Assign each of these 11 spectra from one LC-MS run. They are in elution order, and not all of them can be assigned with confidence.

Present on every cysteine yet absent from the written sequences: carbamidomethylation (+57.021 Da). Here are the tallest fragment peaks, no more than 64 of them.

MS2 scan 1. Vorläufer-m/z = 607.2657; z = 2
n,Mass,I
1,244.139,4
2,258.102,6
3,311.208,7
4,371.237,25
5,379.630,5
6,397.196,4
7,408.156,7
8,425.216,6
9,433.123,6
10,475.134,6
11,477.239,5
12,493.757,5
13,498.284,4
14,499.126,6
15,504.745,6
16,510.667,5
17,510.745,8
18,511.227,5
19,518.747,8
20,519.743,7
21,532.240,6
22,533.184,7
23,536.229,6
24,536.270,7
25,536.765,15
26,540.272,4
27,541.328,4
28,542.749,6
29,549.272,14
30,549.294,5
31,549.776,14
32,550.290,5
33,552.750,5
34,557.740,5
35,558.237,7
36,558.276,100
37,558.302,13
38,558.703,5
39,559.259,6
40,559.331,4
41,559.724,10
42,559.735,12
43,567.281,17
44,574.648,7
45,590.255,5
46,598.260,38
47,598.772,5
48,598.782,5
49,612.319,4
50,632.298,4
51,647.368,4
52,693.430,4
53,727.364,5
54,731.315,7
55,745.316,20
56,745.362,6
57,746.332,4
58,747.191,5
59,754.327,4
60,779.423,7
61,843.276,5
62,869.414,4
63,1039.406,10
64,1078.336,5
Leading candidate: ESSRDTS[+79.9663]PVR, fair / ESS[+79.9663]RDTSPVR, speculative / ESSRDT[+79.9663]SPVR, speculative / ES[+79.9663]SRDTSPVR, speculative
Localization is not certain.
Neutral mass: 1212.517 Da
Identified fragments for the leading candidate: 371.24 y3, 754.33 y6, 542.75 y9^2, 843.28 b7, 1039.41 b9, 493.76 y9-H3PO4^2, 745.32 b7-H3PO4, 558.28 parent-H3PO4^2, 598.26 parent-H2O^2

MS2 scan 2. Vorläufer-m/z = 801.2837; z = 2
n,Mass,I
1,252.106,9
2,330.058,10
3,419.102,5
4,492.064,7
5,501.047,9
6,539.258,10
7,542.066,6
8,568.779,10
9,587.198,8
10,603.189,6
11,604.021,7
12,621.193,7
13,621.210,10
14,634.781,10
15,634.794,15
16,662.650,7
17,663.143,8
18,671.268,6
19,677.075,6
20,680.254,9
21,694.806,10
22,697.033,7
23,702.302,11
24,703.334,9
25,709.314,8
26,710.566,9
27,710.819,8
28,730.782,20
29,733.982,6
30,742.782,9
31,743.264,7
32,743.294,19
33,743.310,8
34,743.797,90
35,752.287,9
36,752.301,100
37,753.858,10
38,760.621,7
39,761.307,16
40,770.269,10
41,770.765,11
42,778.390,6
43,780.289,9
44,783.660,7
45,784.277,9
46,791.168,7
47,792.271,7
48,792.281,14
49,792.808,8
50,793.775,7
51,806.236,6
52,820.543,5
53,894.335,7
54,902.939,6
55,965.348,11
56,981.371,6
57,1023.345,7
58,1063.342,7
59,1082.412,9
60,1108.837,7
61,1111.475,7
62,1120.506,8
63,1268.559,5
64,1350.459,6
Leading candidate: HNS[+79.9663]TTSSTS[+79.9663]SGGYR, tentative / HNS[+79.9663]TTSSTSSGGY[+79.9663]R, speculative / HNS[+79.9663]TTSST[+79.9663]SSGGYR, speculative / HNS[+79.9663]TTSS[+79.9663]TSSGGYR, speculative
Localization is not certain.
Neutral mass: 1600.553 Da
Identified fragments for the leading candidate: 539.26 y5, 894.34 y8, 981.37 y9, 1082.41 y10, 1350.46 y12, 252.11 b2, 419.10 b3, 621.21 b5, 709.31 y7-H3PO4, 603.19 b5-H2O, 965.35 b9-H3PO4, 752.30 parent-H3PO4^2, 792.28 parent-H2O^2

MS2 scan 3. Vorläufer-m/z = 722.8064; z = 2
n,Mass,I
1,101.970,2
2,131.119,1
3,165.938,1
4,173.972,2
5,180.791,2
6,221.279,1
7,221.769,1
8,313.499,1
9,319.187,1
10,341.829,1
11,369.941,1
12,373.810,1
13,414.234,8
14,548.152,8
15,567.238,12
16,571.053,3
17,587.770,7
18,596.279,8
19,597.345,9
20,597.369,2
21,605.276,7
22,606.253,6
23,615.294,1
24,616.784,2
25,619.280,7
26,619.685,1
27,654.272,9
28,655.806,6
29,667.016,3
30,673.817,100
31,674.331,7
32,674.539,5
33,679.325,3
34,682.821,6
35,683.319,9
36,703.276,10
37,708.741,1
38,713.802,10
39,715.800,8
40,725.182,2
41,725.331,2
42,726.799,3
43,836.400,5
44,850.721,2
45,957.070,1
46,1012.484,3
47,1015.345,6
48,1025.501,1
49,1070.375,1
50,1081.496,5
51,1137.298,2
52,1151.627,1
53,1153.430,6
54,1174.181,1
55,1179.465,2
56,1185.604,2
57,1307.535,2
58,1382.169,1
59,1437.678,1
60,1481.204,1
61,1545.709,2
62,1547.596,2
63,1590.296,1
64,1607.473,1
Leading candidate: HQS[+79.9663]DGNEIAHTR, good
Precursor error: +6.2 ppm; Backbone bonds with an ion: 5 of 11; Neutral mass: 1443.598 Da
Identified fragments: 597.35 y5, 1012.48 y9, 1179.47 y10, 1307.54 y11, 654.27 y11^2, 548.15 b4, 1081.50 y10-H3PO4, 605.28 y11-H3PO4^2, 1015.35 b9-NH3, 673.82 parent-H3PO4^2, 713.80 parent-H2O^2

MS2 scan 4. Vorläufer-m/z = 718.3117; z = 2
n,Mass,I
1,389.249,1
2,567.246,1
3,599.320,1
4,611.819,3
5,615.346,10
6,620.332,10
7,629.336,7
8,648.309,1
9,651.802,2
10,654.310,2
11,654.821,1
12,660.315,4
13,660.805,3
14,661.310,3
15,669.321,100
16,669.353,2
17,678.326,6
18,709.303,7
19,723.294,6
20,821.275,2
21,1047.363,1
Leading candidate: RS[+79.9663]SRSS[+79.9663]PELTR, speculative / RSS[+79.9663]RSS[+79.9663]PELTR, speculative / RSSRS[+79.9663]S[+79.9663]PELTR, speculative
Localization is not certain.
Neutral mass: 1434.609 Da
Identified fragments for the leading candidate: 389.25 y3, 615.35 y5, 567.25 b4, 821.28 b6, 1047.36 b8, 723.29 b6-H3PO4, 669.32 parent-H3PO4^2, 709.30 parent-H2O^2

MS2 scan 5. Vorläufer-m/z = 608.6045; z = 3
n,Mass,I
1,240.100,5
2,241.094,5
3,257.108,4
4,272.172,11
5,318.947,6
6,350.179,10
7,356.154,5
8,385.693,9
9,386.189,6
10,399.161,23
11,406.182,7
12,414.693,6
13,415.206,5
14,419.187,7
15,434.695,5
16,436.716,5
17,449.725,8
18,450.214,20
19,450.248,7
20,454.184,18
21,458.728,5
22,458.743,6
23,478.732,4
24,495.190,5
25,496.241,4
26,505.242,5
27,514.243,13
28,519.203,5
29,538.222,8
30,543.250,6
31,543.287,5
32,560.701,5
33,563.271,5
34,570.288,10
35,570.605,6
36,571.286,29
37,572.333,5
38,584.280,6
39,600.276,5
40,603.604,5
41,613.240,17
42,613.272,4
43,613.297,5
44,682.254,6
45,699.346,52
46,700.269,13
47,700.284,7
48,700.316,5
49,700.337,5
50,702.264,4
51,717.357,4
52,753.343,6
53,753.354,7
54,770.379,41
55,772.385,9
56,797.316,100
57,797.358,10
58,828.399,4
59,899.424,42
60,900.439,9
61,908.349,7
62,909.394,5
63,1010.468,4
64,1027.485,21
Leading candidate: ADREVQAEQPSSSS[+79.9663]PR, fair / ADREVQAEQPSSS[+79.9663]SPR, speculative / ADREVQAEQPSS[+79.9663]SSPR, speculative
Localization is not certain.
Neutral mass: 1822.792 Da
Identified fragments for the leading candidate: 272.17 y2, 613.24 y5, 700.27 y6, 797.32 y7, 399.16 y7^2, 571.29 b5, 699.35 b6, 350.18 b6^2, 770.38 b7, 385.69 b7^2, 899.42 b8, 450.21 b8^2, 1027.49 b9, 514.24 b9^2, 682.25 y6-H2O, 908.35 y8-NH3, 454.18 y8-H2O^2, 478.73 y9-H3PO4^2, 519.20 y9-NH3^2, 753.35 b7-NH3, 1010.47 b9-NH3, 505.24 b9-H2O^2, 543.29 a5

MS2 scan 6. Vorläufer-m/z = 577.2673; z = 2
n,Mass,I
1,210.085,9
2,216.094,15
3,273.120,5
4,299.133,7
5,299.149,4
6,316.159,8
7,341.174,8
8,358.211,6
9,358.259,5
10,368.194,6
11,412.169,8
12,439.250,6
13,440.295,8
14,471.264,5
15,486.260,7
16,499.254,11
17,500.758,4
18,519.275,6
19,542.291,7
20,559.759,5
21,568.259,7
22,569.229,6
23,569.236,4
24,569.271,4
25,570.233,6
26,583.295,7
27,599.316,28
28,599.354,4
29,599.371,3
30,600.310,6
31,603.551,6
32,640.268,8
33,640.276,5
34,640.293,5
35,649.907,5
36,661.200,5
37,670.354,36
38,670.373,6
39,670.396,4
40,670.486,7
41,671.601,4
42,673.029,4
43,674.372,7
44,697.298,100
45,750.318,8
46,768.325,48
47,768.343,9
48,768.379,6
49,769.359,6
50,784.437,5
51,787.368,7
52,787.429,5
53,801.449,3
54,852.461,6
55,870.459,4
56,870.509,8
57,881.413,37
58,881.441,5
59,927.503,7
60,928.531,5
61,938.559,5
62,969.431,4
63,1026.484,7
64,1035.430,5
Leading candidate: GAGSIAGASAS[+79.9663]PK, fair / GAGSIAGAS[+79.9663]ASPK, speculative
Localization is not certain.
Neutral mass: 1152.520 Da
Identified fragments for the leading candidate: 569.24 y5, 640.27 y6, 697.30 y7, 768.33 y8, 881.41 y9, 273.12 b4, 471.26 y5-H3PO4, 542.29 y6-H3PO4, 599.32 y7-H3PO4, 670.35 y8-H3PO4, 750.32 y8-H2O, 870.46 y10-H3PO4, 927.50 y11-H3PO4, 368.19 b5-H2O, 568.26 parent-H2O^2

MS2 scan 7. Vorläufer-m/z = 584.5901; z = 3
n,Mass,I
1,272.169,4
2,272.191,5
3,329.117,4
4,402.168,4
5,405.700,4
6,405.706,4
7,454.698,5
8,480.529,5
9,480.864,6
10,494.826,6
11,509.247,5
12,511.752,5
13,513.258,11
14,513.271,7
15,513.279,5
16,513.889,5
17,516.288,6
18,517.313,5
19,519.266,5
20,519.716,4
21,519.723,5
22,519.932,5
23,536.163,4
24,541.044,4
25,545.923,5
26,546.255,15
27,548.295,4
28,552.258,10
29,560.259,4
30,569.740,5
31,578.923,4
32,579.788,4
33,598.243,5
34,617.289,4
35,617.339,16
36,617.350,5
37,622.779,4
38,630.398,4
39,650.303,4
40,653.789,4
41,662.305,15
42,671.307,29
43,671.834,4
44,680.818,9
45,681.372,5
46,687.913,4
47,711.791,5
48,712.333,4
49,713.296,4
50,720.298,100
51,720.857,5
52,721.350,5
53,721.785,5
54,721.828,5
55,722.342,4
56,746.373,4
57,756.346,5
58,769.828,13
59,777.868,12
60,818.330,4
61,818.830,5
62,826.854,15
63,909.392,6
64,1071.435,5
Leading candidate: TRLS[+79.9663]TAS[+79.9663]EETVQNR, speculative / TRLST[+79.9663]AS[+79.9663]EETVQNR, speculative / T[+79.9663]RLSTAS[+79.9663]EETVQNR, speculative
Localization is not certain.
Neutral mass: 1750.748 Da
Identified fragments for the leading candidate: 516.29 y4, 617.34 y5, 746.37 y6, 454.70 b8-H3PO4^2, 569.74 b10-H3PO4^2

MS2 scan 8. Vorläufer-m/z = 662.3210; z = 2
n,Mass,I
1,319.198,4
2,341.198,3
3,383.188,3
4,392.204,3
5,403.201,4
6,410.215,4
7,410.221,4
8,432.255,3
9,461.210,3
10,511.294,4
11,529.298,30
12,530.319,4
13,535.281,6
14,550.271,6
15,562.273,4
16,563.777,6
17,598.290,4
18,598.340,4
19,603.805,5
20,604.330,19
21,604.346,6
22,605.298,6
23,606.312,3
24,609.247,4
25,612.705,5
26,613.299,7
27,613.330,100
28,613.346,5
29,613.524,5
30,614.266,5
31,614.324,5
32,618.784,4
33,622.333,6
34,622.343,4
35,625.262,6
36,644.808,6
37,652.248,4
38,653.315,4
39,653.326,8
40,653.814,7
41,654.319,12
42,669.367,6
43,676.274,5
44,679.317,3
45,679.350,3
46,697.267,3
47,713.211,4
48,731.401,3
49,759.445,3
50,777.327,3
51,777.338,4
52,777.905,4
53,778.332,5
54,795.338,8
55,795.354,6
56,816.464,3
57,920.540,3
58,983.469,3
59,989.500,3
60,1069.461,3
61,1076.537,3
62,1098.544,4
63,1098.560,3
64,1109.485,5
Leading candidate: RPSS[+79.9663]TSVPLGDK, tentative / RPSST[+79.9663]SVPLGDK, speculative / RPSSTS[+79.9663]VPLGDK, speculative / RPS[+79.9663]STSVPLGDK, speculative
Localization is not certain.
Neutral mass: 1322.627 Da
Identified fragments for the leading candidate: 529.30 y5, 341.20 b3, 609.25 b5, 795.34 b7, 511.29 y5-H2O, 535.28 y11-H3PO4^2, 410.22 b4-H3PO4, 598.29 b6-H3PO4, 777.33 b7-H2O, 613.33 parent-H3PO4^2, 653.32 parent-H2O^2, 653.81 parent-NH3^2, 654.32 parent-NH3^2+i

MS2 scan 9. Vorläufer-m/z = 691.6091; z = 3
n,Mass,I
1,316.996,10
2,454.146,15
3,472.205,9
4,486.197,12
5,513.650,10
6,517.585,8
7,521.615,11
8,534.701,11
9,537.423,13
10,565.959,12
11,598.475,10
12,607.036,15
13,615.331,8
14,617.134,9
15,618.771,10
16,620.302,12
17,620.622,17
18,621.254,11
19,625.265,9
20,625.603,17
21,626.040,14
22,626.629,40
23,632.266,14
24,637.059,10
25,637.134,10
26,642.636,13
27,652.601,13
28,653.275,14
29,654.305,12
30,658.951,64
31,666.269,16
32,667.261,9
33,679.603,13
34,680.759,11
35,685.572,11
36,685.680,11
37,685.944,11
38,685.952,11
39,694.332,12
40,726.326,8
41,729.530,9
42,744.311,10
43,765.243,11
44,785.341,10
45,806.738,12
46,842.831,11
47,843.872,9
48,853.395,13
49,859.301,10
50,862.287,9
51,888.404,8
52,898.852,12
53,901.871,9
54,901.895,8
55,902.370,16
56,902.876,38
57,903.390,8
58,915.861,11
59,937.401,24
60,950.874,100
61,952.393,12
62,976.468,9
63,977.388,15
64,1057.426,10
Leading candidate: TASETRS[+79.9663]EGS[+79.9663]EYEEIPK, tentative / TASET[+79.9663]RSEGS[+79.9663]EYEEIPK, speculative / TASETRSEGS[+79.9663]EY[+79.9663]EEIPK, speculative / TASET[+79.9663]RS[+79.9663]EGSEYEEIPK, speculative
Localization is not certain.
Neutral mass: 2071.805 Da
Identified fragments for the leading candidate: 615.33 y5, 842.83 y13^2, 950.87 y15^2, 976.47 y8-H3PO4, 1057.43 y8-NH3, 898.85 y14-NH3^2, 901.87 y15-H3PO4^2, 937.40 y16-H3PO4^2, 977.39 y16-H2O^2, 472.21 b5-H2O, 534.70 b10-H3PO4^2, 680.76 b12-H3PO4^2, 658.95 parent-H3PO4^3, 685.94 parent-NH3^3, 902.37 y15-H3PO4^2+i

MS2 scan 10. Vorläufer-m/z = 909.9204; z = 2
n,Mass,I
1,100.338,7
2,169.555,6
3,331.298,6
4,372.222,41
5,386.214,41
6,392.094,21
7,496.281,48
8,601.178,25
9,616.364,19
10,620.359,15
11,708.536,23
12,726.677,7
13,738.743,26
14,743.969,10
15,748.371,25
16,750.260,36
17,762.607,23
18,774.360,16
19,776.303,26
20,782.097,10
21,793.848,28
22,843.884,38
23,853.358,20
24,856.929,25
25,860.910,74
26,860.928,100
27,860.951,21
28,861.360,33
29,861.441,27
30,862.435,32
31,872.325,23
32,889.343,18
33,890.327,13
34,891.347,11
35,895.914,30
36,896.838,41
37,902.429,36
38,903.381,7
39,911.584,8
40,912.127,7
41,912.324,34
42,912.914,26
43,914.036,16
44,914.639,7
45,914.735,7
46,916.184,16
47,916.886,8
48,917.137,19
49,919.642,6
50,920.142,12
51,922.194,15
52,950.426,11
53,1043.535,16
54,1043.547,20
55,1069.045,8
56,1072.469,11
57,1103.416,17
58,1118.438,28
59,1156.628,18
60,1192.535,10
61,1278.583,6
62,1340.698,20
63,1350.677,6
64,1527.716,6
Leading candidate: S[+79.9663]HSSPSLNPDTSPITAK, fair / SHS[+79.9663]SPSLNPDTSPITAK, speculative
Localization is not certain.
Neutral mass: 1817.826 Da
Identified fragments for the leading candidate: 616.36 y6, 1043.54 y10, 1156.63 y11, 1340.70 y13, 392.09 b3, 776.30 b7, 890.33 b8, 872.33 b8-H2O, 1192.54 b12-H3PO4, 860.93 parent-H3PO4^2

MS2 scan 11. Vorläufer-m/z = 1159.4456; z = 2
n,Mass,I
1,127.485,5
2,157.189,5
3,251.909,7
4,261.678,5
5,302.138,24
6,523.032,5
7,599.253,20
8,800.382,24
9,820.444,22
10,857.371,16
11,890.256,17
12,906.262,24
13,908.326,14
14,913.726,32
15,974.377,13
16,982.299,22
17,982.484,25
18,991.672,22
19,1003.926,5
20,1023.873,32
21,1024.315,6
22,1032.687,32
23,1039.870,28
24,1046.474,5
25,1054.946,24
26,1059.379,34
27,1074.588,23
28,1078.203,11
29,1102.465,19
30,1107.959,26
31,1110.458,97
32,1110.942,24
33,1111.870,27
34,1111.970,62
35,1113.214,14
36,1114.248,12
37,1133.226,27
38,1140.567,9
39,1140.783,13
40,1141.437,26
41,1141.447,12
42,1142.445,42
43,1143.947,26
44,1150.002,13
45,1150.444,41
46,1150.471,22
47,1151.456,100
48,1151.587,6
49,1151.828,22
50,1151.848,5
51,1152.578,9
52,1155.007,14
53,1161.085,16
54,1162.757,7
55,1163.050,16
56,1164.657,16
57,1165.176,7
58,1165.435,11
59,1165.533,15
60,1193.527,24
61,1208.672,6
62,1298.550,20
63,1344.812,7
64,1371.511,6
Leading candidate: KPAESETGLS[+79.9663]LEDS[+79.9663]DCYEK, tentative
Neutral mass: 2316.877 Da
Identified fragments: 599.25 y4, 800.38 b8, 1193.53 b11, 982.48 b10-H3PO4, 1110.46 parent-H3PO4^2, 1150.44 parent-H2O^2

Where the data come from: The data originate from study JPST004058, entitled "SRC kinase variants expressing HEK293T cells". The origin of the sample is Homo sapiens. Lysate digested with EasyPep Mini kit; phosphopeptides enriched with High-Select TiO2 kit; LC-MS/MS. Recorded for this sample: strain: HEK293T; material: cell lysate; extract: TiO2 phosphopeptide enrichment. Protein digestion was performed with trypsin.